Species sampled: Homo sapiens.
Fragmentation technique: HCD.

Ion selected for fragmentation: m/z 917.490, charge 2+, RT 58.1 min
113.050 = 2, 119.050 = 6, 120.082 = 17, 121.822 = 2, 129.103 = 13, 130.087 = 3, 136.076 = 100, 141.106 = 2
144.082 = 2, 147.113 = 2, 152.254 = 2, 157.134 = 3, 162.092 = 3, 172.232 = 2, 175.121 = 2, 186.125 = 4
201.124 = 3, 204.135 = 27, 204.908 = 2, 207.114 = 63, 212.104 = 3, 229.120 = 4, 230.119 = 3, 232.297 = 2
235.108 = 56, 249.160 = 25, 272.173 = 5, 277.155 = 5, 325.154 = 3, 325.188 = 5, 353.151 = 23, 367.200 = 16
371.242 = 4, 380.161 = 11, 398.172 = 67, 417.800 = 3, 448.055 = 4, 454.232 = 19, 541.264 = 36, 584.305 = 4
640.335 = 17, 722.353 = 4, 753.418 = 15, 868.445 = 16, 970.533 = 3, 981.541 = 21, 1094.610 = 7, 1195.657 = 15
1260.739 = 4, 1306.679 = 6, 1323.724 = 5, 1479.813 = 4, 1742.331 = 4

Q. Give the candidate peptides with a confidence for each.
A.
- SFYIQTLLDIVSSYGK (near certain)

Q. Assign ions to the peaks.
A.
imm(F)	120.08
y1-18	129.10
y1-17	130.09
imm(Y)	136.08
y1	147.11
y2-18	186.13
LD-28 internal	201.12
y2	204.14
a2	207.11
LD internal	229.12
b2	235.11
YI-28 internal	249.16
YI internal	277.16
y3	367.20
b3-18	380.16
b3	398.17
y4	454.23
y5	541.26
y6	640.34
b6-18	722.35
y7	753.42
y8	868.45
y9	981.54
y10	1094.61
y11	1195.66
y12-17	1306.68
y12	1323.72